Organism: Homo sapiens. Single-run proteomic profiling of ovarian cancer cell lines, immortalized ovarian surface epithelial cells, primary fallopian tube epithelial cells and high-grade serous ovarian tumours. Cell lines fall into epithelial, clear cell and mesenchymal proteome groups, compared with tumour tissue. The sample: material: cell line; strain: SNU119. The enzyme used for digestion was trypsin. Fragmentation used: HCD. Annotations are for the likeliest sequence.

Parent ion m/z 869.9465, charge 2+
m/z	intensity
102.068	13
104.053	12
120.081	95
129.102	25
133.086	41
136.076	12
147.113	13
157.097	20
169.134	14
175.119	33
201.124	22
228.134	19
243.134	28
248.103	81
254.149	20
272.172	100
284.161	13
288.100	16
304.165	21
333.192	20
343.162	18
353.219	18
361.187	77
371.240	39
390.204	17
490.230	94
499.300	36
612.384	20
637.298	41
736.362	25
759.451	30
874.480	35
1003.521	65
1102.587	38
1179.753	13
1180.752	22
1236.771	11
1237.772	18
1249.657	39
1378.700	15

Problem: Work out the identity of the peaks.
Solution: {"y1 +R": 175.119, "y2 +P": 272.172, "y3 +V": 371.240, "y4 +Q": 499.300, "y5 +I": 612.384, "y6 +F": 759.451, "y7 +D": 874.480, "y8 +E": 1003.521, "y9 +V": 1102.587, "y10 +F": 1249.657, "y11 +E": 1378.700, "b2 +(+43.01)-GF": 248.103, "b3 +L": 361.187, "b4 +E": 490.230, "b5 +F": 637.298, "b6 +V": 736.362, "a3": 333.192, "internal-QV": 228.134, "internal-LE": 243.134, "internal-FLE": 390.204, "imm(F)": 120.081}

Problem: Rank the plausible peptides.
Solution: (+43.01)-GFLEFVEDFIQVPR
Probability: 99%

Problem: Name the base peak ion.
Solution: The annotation at m/z 272.172 is y2, which stands for the last 2 residues (PR), charge 1+.

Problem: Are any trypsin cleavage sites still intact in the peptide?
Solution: None present.